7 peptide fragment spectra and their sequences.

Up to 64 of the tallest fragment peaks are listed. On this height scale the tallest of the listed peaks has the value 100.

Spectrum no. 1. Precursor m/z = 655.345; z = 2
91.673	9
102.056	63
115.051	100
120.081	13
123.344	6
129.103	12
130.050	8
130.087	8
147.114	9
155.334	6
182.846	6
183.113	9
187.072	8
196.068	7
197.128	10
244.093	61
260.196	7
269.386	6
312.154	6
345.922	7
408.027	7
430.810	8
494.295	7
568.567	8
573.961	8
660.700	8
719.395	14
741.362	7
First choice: GGELGLAM[+15.9949]ASFLK 90%
Theoretical neutral mass: 1308.6748 Da
Neutral mass: 1308.675 Da
Stretches of unproven order: L4-A9, S10-F11
Fragment assignments:
91.673	9 <unassigned>
102.056	63 <immonium E>
115.051	100 <b2>
120.081	13 <immonium F>
123.344	6 <unassigned>
129.103	12 <y1-H2O>
130.050	8 <unassigned>
130.087	8 <y1-NH3>
147.114	9 <y1>
155.334	6 <unassigned>
182.846	6 <unassigned>
183.113	9 <unassigned>
187.072	8 <int(GE)>
196.068	7 <unassigned>
197.128	10 <unassigned>
244.093	61 <b3>
260.196	7 <y2>
269.386	6 <unassigned>
312.154	6 <unassigned>
345.922	7 <unassigned>
408.027	7 <unassigned>
430.810	8 <unassigned>
494.295	7 <y4>
568.567	8 <unassigned>
573.961	8 <unassigned>
660.700	8 <unassigned>
719.395	14 <unassigned>
741.362	7 <unassigned>

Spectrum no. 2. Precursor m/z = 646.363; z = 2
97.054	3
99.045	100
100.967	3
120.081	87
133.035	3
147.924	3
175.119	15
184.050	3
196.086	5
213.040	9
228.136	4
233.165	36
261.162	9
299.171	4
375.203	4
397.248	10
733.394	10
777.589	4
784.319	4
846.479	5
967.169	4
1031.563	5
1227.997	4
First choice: FLNALSLNMIR 99%
Theoretical neutral mass: 1290.7118 Da
Neutral mass: 1290.711 Da
Stretches of unproven order: F1-L2, S6-I10
Fragment assignments:
97.054	3 <unassigned>
99.045	100 <unassigned>
100.967	3 <unassigned>
120.081	87 <immonium F>
133.035	3 <unassigned>
147.924	3 <unassigned>
175.119	15 <y1>
184.050	3 <unassigned>
196.086	5 <unassigned>
213.040	9 <unassigned>
228.136	4 <int(LN)>
233.165	36 <a2>
261.162	9 <b2>
299.171	4 <int(LNA)>
375.203	4 <b3>
397.248	10 <unassigned>
733.394	10 <y6>
777.589	4 <unassigned>
784.319	4 <unassigned>
846.479	5 <y7>
967.169	4 <unassigned>
1031.563	5 <y9>
1227.997	4 <unassigned>

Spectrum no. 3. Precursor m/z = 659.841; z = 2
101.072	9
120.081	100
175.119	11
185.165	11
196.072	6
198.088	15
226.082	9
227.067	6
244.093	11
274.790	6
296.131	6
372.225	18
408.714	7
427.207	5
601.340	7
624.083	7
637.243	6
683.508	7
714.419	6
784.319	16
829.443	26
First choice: QDFVDLQGQLR 99%
Theoretical neutral mass: 1317.6677 Da
Neutral mass: 1317.667 Da
Stretches of unproven order: Q1-D2, F3-V4, Q7-L10
Fragment assignments:
101.072	9 <a1>
120.081	100 <immonium F>
175.119	11 <y1>
185.165	11 <unassigned>
196.072	6 <unassigned>
198.088	15 <unassigned>
226.082	9 <b2-H2O>
227.067	6 <b2-NH3>
244.093	11 <b2>
274.790	6 <unassigned>
296.131	6 <unassigned>
372.225	18 <unassigned>
408.714	7 <unassigned>
427.207	5 <unassigned>
601.340	7 <y5>
624.083	7 <unassigned>
637.243	6 <unassigned>
683.508	7 <unassigned>
714.419	6 <y6>
784.319	16 <unassigned>
829.443	26 <y7>

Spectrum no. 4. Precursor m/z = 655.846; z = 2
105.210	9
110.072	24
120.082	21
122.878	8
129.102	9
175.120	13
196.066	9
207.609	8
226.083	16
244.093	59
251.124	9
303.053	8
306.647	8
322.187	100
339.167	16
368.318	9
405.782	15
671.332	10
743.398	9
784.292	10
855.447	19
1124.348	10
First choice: ENLVAIHPDFR 99%
Theoretical neutral mass: 1309.6779 Da
Neutral mass: 1309.677 Da
Stretches of unproven order: E1-N2, L3-V4, A5-I6, H7-D9
Fragment assignments:
105.210	9 <unassigned>
110.072	24 <immonium H>
120.082	21 <immonium F>
122.878	8 <unassigned>
129.102	9 <unassigned>
175.120	13 <y1>
196.066	9 <unassigned>
207.609	8 <unassigned>
226.083	16 <b2-H2O>
244.093	59 <b2>
251.124	9 <unassigned>
303.053	8 <unassigned>
306.647	8 <unassigned>
322.187	100 <y2>
339.167	16 <b3-H2O>
368.318	9 <unassigned>
405.782	15 <unassigned>
671.332	10 <y5>
743.398	9 <unassigned>
784.292	10 <unassigned>
855.447	19 <y7>
1124.348	10 <unassigned>

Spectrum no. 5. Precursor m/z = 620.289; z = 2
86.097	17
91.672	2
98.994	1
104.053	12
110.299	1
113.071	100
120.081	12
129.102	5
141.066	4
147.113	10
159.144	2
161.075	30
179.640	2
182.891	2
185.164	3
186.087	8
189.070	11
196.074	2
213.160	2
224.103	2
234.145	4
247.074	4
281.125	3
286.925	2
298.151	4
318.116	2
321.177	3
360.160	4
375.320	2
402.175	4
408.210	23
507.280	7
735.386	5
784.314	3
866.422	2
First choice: GMGGAMDLVSSSK 99%
Theoretical neutral mass: 1238.5635 Da
Neutral mass: 1238.563 Da
Stretches of unproven order: G1-M2, G3-A5, D7-L8
Fragment assignments:
86.097	17 <immonium L/I>
91.672	2 <unassigned>
98.994	1 <unassigned>
104.053	12 <immonium M>
110.299	1 <unassigned>
113.071	100 <unassigned>
120.081	12 <unassigned>
129.102	5 <y1-H2O>
141.066	4 <unassigned>
147.113	10 <y1>
159.144	2 <unassigned>
161.075	30 <a2>
179.640	2 <unassigned>
182.891	2 <unassigned>
185.164	3 <int(LV-CO)>
186.087	8 <int(GGA)>
189.070	11 <b2>
196.074	2 <unassigned>
213.160	2 <int(LV)>
224.103	2 <unassigned>
234.145	4 <y2>
247.074	4 <int(MD)>
281.125	3 <unassigned>
286.925	2 <unassigned>
298.151	4 <unassigned>
318.116	2 <unassigned>
321.177	3 <y3>
360.160	4 <int(MDL)>
375.320	2 <unassigned>
402.175	4 <unassigned>
408.210	23 <y4>
507.280	7 <y5>
735.386	5 <y7>
784.314	3 <unassigned>
866.422	2 <y8>

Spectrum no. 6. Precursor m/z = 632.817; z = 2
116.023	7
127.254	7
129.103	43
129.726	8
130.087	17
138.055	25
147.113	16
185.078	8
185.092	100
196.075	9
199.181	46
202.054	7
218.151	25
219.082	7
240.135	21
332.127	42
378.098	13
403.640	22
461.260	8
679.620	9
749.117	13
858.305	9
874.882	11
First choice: [+42.0106]-AAM[+15.9949]LGDAIM[+15.9949]VAK 90%
Theoretical neutral mass: 1263.6203 Da
Neutral mass: 1263.619 Da
Stretches of unproven order: A1-A2, L4-V10
Fragment assignments:
116.023	7 <unassigned>
127.254	7 <unassigned>
129.103	43 <y1-H2O>
129.726	8 <unassigned>
130.087	17 <y1-NH3>
138.055	25 <unassigned>
147.113	16 <y1>
185.078	8 <unassigned>
185.092	100 <b2>
196.075	9 <unassigned>
199.181	46 <unassigned>
202.054	7 <unassigned>
218.151	25 <y2>
219.082	7 <unassigned>
240.135	21 <unassigned>
332.127	42 <b3>
378.098	13 <unassigned>
403.640	22 <unassigned>
461.260	8 <unassigned>
679.620	9 <unassigned>
749.117	13 <unassigned>
858.305	9 <unassigned>
874.882	11 <unassigned>

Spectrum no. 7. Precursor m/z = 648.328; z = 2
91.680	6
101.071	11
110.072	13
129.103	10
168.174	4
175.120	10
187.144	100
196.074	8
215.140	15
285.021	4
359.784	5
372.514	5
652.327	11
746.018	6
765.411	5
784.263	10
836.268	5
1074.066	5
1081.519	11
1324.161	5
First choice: TLNSDLGPHWR 90%
Theoretical neutral mass: 1294.6418 Da
Neutral mass: 1294.641 Da
Stretches of unproven order: T1-L2, N3-D5, G7-W10
Fragment assignments:
91.680	6 <unassigned>
101.071	11 <unassigned>
110.072	13 <immonium H>
129.103	10 <unassigned>
168.174	4 <unassigned>
175.120	10 <y1>
187.144	100 <a2>
196.074	8 <unassigned>
215.140	15 <b2>
285.021	4 <unassigned>
359.784	5 <unassigned>
372.514	5 <unassigned>
652.327	11 <y5>
746.018	6 <unassigned>
765.411	5 <y6>
784.263	10 <unassigned>
836.268	5 <unassigned>
1074.066	5 <unassigned>
1081.519	11 <y9>
1324.161	5 <unassigned>

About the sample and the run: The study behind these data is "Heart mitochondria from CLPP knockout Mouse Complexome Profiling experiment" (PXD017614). Organism of origin: Mus musculus. Enzyme used for proteolysis: trypsin. Spectrometer: Q Exactive. Fragment peaks have been charge-reduced to 1+ wherever their charge could be determined.